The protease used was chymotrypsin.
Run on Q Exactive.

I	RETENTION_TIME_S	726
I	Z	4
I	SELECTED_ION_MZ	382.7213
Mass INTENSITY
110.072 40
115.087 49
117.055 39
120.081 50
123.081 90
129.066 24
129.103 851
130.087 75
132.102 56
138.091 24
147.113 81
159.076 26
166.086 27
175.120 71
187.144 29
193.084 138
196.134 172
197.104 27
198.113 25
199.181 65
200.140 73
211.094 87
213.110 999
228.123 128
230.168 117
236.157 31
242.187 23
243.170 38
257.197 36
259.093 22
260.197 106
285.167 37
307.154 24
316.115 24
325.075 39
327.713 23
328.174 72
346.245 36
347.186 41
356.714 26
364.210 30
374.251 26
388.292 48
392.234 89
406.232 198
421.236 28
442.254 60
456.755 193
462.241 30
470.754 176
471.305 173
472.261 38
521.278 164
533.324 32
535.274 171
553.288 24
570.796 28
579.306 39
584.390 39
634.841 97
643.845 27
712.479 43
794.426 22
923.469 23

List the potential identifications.
AGQRRLEEEAKKL (prob. 99%)

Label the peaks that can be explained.
129.066 is b2 | 132.102 is y1 | 198.113 is b4-H2O(2+) | 230.168 is y4(2+) | 242.187 is y2-H2O | 243.170 is y2-NH3 | 260.197 is y2 | 285.167 is b5(2+) | 388.292 is y3 | 406.232 is b7(2+) | 462.241 is b8-NH3(2+) | 470.754 is b8(2+) | 535.274 is b9(2+) | 570.796 is b10(2+) | 634.841 is b11(2+) | 794.426 is b7-NH3 | 923.469 is b8-NH3

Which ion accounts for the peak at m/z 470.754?
That peak, m/z 470.754, is b8(2+): the first 8 residues (AGQRRLEE), charge 2+.

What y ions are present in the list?
y1, y2, y3 and y4.

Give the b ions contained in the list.
b2, b5, b7, b8, b9, b10 and b11.